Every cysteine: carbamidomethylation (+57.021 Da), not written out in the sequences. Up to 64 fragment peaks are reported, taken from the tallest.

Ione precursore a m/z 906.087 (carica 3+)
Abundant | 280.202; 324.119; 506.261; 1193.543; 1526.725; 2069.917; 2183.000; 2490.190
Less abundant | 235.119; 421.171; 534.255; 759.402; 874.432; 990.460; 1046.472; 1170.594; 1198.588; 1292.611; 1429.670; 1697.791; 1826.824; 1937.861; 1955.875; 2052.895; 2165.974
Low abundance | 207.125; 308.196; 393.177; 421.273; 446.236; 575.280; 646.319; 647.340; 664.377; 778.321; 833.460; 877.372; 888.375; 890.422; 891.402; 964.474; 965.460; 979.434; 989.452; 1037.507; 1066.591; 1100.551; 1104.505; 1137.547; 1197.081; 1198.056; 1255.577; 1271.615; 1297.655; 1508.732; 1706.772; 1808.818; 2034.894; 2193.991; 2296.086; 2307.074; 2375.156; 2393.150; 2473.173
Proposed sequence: (-17.03)-QDPPILNEEGNPHVFGDDIAEAAER
Conf.: almost certain
Alternatives: none
Mods: cyclisation to pyroglutamate on the N-terminus | Elemental formula: C117H174N32O43 | Cleavages seen: 19 of 24 | Protein: asparagine--tRNA ligase (SMACR_02218, A0A8S8ZUV0) | Protein's organism: Sordaria macrospora | Neutral mass: 2715.239 Da
Ions assigned: 446.236 -> y4 | 575.280 -> y5 | 646.319 -> y6 | 759.402 -> y7 | 874.432 -> y8 | 989.452 -> y9 | 1046.472 -> y10 | 1193.543 -> y11 | 1292.611 -> y12 | 1429.670 -> y13 | 1526.725 -> y14 | 1697.791 -> y16 | 1826.824 -> y17 | 1955.875 -> y18 | 2069.917 -> y19 | 2183.000 -> y20 | 2296.086 -> y21 | 2393.150 -> y22 | 1197.081 -> y22++ | 2490.190 -> y23 | 324.119 -> b3 | 421.171 -> b4 | 534.255 -> b5 | 647.340 -> b6 | 890.422 -> b8 | 979.434 -> b18++ | 1808.818 -> y17-H2O | 1937.861 -> y18-H2O | 2165.974 -> y20-NH3 | 2473.173 -> y23-NH3 | 1198.056 -> b23-H2O++ | 393.177 -> a4 | 506.261 -> a5 | 207.125 -> int(PH-CO) | 235.119 -> int(PH) | 308.196 -> int(PPI)

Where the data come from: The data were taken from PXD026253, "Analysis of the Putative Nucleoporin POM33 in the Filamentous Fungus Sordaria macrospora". Material from Sordaria macrospora was analysed. The sample: material: mycelium; medium: biomalt maize medium (BMM), liquid; time: 3 days growth; extract: anti-TagRFP-T pulldown, in-gel tryptic digest. Digestion of the proteins employed trypsin. Spectra from Q Exactive HF. Fragment peaks have been charge-reduced to 1+ wherever their charge could be determined.